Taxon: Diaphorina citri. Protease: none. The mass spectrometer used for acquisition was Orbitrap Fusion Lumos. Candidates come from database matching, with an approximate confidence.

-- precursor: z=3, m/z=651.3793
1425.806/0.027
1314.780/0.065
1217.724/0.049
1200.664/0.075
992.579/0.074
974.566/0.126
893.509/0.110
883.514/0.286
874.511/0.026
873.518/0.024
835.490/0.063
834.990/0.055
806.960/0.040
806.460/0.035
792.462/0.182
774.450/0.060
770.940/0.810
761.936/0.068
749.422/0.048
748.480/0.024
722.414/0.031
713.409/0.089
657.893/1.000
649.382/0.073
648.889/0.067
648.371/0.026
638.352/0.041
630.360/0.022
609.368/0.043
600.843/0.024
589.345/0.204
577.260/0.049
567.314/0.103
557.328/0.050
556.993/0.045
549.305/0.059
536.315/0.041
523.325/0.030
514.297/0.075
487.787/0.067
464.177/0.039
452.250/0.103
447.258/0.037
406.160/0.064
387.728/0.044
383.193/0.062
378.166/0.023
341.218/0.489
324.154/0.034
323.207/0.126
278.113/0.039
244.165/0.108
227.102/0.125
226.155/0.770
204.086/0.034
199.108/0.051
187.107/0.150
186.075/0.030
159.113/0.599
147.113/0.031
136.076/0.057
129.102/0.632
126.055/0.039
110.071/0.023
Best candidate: SVPKPEPPKVTPKPEPPK
Assignment confidence: high
Formula: C91H150N22O25
Calculated mass: 1951.1142 Da
Explained intensity: 90%
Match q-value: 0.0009
Ion assignments: 129.102 y1-H2O, 147.113 y1, 159.113 a2, 187.107 b2, 199.108 internal TP, 226.155 y2-H2O, 227.102 internal PE, 244.165 y2, 323.207 y3-H2O, 324.154 internal PEP, 341.218 y3, 387.728 y7-H2O^2, 447.258 y8^2, 452.250 y4-H2O, 487.787 y9-H2O^2, 523.325 internal PPKVT, 549.305 y5-H2O, 556.993 y15^3, 557.328 y15^3+i, 567.314 y5, 589.345 y16^3, 609.368 y11^2, 638.352 b6, 648.371 internal PEPPKV, 648.889 y12-H2O^2, 649.382 y12-NH3^2, 657.893 y12^2, 713.409 y13-H2O^2, 722.414 y13^2, 761.936 y14-H2O^2, 770.940 y14^2, 774.450 y7-H2O, 792.462 y7, 806.460 b15^2, 806.960 b15^2+i, 834.990 y15^2, 835.490 y15^2+i, 874.511 y16-H2O^2, 883.514 y16^2, 893.509 y8, 974.566 y9-H2O, 992.579 y9, 1217.724 y11, 1314.780 y12, 1425.806 y13-H2O